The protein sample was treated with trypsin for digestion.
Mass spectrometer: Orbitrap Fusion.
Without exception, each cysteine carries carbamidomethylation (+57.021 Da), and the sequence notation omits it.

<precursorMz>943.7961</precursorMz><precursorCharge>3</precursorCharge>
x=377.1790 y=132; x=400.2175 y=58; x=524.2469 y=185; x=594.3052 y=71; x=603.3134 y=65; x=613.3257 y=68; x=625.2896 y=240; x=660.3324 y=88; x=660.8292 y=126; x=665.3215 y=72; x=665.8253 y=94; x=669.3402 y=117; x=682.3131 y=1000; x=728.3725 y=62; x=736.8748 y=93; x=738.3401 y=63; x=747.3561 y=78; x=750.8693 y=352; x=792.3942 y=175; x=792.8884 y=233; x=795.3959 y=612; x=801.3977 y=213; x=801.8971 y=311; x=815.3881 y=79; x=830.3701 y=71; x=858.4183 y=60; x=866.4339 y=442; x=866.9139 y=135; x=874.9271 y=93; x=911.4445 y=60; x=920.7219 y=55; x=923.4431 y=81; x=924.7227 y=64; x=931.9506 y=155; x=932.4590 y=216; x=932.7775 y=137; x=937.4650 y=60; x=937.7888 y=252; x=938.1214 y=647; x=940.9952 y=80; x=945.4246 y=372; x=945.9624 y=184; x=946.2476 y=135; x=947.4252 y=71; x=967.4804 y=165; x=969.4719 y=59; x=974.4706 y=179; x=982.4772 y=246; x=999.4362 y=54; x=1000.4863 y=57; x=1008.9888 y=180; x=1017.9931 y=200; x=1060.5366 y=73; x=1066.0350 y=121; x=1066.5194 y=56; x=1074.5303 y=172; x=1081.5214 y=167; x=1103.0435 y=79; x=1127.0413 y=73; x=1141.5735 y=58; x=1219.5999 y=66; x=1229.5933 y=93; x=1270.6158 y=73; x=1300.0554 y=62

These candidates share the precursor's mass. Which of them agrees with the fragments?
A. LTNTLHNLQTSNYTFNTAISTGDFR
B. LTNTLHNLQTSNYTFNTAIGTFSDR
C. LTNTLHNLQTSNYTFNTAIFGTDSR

B. Ion types: b and y; matched: 14 for A, 19 for B and 15 for C.

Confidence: almost certain
Assigned peaks: 377.18 = y(3), 524.25 = y(4), 625.29 = y(5), 682.31 = y(6), 795.40 = y(7), 866.43 = y(8), 967.48 = y(9), 1081.52 = y(10), 665.32 = y(12)^2, 669.34 = b(12)^2, 750.87 = b(13)^2, 801.40 = b(14)^2, 874.93 = b(15)^2, 931.95 = b(16)^2, 982.48 = b(17)^2, 1017.99 = b(18)^2, 1074.53 = b(19)^2, 1103.04 = b(20)^2, 1270.62 = b(23)^2, 738.34 = y(13)-NH3^2, 603.31 = b(11)-H2O^2, 660.33 = b(12)-H2O^2, 660.83 = b(12)-NH3^2, 792.39 = b(14)-H2O^2, 792.89 = b(14)-NH3^2, 923.44 = b(16)-NH3^2, 1008.99 = b(18)-H2O^2, 937.79 = parent-H2O^3, 938.12 = parent-NH3^3, 400.22 = NTAI internal, 665.83 = y(12)^2 isotope, 801.90 = b(14)^2 isotope, 932.46 = b(16)^2 isotope